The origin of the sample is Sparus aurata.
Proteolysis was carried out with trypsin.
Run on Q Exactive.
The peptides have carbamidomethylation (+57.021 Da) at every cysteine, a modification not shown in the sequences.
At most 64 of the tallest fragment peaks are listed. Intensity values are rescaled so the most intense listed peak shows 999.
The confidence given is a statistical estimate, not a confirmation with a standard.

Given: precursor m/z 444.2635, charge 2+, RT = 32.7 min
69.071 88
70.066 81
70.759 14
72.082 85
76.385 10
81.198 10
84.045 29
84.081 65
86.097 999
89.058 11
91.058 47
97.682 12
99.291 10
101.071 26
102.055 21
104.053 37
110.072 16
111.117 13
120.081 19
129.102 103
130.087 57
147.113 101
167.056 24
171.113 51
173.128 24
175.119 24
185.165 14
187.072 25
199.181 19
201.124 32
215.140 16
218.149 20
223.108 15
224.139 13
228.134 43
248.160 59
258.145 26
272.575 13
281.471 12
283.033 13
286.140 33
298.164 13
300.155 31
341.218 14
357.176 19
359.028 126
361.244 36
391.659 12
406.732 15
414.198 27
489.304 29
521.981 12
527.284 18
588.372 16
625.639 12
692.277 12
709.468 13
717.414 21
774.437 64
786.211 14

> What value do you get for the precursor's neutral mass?
886.512 Da, from (m/z − 1.00728) × 2.

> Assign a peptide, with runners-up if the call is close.
* IGEVQITK (near certain)

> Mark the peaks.
147.113  y1
248.160  y2
361.244  y3
489.304  y4
588.372  y5
717.414  y6
774.437  y7
171.113  b2
300.155  b3
527.284  b5
129.102  y1-18
130.087  y1-17
187.072  internal GE
215.140  internal IT
228.134  internal VQ
286.140  internal GEV
341.218  internal VQI
357.176  internal EVQ
414.198  internal GEVQ
72.082  imm V
84.045  imm E-18
84.081  imm K-17
86.097  imm L/I
101.071  imm Q
102.055  imm E

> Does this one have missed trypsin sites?
No missed sites.